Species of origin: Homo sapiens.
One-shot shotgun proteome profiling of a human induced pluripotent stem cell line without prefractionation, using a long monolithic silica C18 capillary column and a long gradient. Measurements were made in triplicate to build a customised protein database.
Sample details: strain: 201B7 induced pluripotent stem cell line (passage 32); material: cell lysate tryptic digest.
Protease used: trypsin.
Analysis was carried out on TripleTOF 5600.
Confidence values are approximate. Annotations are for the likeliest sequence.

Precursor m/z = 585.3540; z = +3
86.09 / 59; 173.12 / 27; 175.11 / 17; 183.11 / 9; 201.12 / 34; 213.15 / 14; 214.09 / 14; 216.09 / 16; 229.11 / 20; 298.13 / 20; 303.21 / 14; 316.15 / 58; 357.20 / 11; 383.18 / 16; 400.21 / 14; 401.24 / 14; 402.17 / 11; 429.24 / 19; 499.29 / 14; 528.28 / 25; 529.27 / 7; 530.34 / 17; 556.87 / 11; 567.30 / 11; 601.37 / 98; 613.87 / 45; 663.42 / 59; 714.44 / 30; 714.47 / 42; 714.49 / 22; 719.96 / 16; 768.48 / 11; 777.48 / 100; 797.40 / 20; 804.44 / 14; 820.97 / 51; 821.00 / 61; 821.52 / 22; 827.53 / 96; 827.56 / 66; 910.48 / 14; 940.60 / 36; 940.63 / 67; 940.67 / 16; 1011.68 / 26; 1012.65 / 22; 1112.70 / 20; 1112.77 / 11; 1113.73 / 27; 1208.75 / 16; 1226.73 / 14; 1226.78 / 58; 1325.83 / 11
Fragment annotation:
| m/z | ion |
|---|---|
| 303.21 | y2 +KR |
| 530.34 | y4 +LN |
| 601.37 | y5 +A |
| 714.47 | y6 +I |
| 827.53 | y7 +L |
| 940.63 | y8 +I |
| 1011.68 | y9 +A |
| 1112.70 | y10 +T |
| 556.87 | y10^2 |
| 1226.78 | y11 +N |
| 613.87 | y11^2 |
| 1325.83 | y12 +V |
| 663.42 | y12^2 |
| 719.96 | y13^2 +L |
| 777.48 | y14^2 +D |
| 821.00 | y15^2 +S |
| 316.15 | b3 +LSD |
| 429.24 | b4 +L |
| 1208.75 | y11-H2O |
| 768.48 | y14-H2O^2 |
| 797.40 | b8-NH3 |
| 910.48 | b9-NH3 |
| 401.24 | a4 |
Assignment: LSDLVNTAILIALNKR
Confidence in the match: 99%
Modified residues: none
Monoisotopic mass: 1753.0462 Da
Precursor error: -3.4 ppm
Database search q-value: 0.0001
Protein: Nuclear pore complex protein Nup133 (NUP133, Q8WUM0)
Residues: 660-675
Precursor neutral mass: 1753.040 Da
Stretches of unproven order: L13-N14, K15-R16